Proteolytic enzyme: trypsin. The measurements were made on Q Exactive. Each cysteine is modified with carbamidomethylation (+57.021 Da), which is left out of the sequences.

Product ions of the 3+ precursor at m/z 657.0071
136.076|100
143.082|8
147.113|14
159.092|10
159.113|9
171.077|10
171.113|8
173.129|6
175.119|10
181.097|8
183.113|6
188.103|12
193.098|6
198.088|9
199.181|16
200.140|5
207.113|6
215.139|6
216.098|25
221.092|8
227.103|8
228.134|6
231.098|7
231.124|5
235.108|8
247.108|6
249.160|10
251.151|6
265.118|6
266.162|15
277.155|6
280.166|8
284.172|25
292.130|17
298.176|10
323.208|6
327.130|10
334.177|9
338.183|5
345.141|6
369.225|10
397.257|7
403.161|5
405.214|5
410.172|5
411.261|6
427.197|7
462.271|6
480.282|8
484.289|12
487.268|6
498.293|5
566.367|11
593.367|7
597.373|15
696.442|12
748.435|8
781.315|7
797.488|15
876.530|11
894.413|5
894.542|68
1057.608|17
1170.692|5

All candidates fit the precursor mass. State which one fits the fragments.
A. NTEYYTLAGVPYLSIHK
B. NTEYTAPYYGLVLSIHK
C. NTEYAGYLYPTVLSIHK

C, NTEYAGYLYPTVLSIHK. Compare the matched b and y ions: 7 for A, 8 for B and 12 for C.

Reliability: 99%
Peaks accounted for:
136.08	Imm-Y
894.54	y(8)
216.10	b(2)
284.17	y(2)
292.13	int. YAG
1057.61	y(9)
266.16	y(2)-H2O
797.49	y(7)
597.37	y(5)
147.11	y(1)
696.44	y(6)
484.29	y(4)
188.10	a(2)
876.53	y(8)-H2O
249.16	int. YL-CO
327.13	b(3)-H2O
298.18	int. PTV
198.09	b(2)-H2O
334.18	int. GYL
280.17	int. PTV-H2O
221.09	int. GY
235.11	int. YA
781.32	b(7)-H2O
397.26	y(3)
231.10	int. TE
251.15	int. IH
207.11	int. YA-CO
345.14	b(3)
411.26	int. PTVL
277.16	int. YL
193.10	int. GY-CO
498.29	int. PTVLS
405.21	int. AGYL
1170.69	y(10)
338.18	int. SIH